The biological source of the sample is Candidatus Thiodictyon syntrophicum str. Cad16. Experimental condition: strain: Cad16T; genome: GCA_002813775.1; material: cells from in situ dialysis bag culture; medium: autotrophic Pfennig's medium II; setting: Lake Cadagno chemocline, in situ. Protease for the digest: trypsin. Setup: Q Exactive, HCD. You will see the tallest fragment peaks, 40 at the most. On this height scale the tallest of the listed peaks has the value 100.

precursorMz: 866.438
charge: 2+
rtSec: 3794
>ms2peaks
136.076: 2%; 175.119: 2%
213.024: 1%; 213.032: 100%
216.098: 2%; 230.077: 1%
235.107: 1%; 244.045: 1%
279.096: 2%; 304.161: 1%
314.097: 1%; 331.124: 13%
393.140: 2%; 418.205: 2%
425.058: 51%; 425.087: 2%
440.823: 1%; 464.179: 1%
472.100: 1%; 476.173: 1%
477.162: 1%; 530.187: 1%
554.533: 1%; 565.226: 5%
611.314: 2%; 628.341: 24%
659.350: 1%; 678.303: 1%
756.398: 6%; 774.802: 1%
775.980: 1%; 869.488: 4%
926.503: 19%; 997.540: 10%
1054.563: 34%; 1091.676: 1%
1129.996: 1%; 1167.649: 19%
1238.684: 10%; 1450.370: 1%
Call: TNDYALGAGLQPLNER - very high, 99%
PTMs: none; Bond coverage: 13 of 15; Organism: Candidatus Thiodictyon; Neutral mass: 1730.861 Da; Residues the ladder does not order: T1-N2, P12-L13
Assignments:
- 175.119: y1+ +R
- 304.161: y2+ +E
- 418.205: y3+ +N
- 628.341: y5+ +PL
- 756.398: y6+ +Q
- 869.488: y7+ +L
- 926.503: y8+ +G
- 997.540: y9+ +A
- 1054.563: y10+ +G
- 1167.649: y11+ +L
- 1238.684: y12+ +A
- 216.098: b2+ +TN
- 331.124: b3+ +D
- 565.226: b5+ +YA
- 678.303: b6+ +L
- 611.314: y5-NH3+
- 314.097: b3-NH3+
- 476.173: b4-H2O+
- 477.162: b4-NH3+
- 230.077: int. ND
- 235.107: int. YA
- 279.096: int. DY
- 393.140: int. NDY
- 464.179: int. NDYA
- 136.076: Y immonium